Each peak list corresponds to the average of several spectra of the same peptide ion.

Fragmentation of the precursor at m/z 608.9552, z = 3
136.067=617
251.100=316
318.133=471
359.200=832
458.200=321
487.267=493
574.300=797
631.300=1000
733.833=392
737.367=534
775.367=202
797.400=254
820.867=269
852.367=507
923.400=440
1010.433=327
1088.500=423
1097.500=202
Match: KGQPGYPSSADYSQPSR
Posterior probability: 99%
PTMs: none; Theoretical neutral mass: 1823.8438 Da; Intensity explained: 78%; Cleavages seen: 9 of 16
Peak assignments: y(3) 359.200 | y(4) 487.267 | y(5) 574.300 | y(6) 737.367 | y(7) 852.367 | y(8) 923.400 | y(9) 1010.433 | y(10) 1097.500 | b(6) 631.300 | b(11) 1088.500 | b(14)(2+) 733.833 | b(8)-H2O 797.400 | internal YS 251.100

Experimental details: Organism: Rattus norvegicus. Fragmentation: CID.